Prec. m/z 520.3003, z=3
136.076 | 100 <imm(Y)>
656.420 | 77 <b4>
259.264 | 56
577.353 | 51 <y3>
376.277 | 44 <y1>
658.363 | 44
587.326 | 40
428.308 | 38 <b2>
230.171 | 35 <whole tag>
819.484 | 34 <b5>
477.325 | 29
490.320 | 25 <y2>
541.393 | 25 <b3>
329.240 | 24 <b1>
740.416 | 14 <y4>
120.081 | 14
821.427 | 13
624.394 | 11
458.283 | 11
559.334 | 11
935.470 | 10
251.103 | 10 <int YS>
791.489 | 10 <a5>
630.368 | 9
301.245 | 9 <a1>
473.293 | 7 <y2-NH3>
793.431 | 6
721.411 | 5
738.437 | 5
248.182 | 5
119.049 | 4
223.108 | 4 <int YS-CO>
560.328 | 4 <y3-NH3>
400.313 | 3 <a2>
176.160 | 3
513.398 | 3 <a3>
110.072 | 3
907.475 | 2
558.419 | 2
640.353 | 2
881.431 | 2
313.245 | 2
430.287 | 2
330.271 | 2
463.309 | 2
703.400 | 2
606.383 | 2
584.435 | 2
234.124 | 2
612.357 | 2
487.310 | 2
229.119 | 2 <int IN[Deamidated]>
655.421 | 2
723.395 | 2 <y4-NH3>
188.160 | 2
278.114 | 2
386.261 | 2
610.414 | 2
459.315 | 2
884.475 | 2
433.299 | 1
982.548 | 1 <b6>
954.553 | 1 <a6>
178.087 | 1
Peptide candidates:
#1 [TMT6plex]-VVIN[Deamidated]YYSNK[TMT6plex] (confidence 99%)
Molecular formula: C67[13C]8H117N13[15N]2O20 | Monoisotopic mass: 1557.8808 Da | Error: -1.1 ppm | Cleavages seen: 8 of 8 | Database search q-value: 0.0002 | Organism: Bacillus subtilis | Observed mass: 1557.879 Da

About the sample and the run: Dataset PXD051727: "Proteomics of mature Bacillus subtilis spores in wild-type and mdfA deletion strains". Sampled organism(s): Bacillus subtilis PY79. Peptides were generated by digestion with trypsin. Data acquired on Orbitrap Fusion.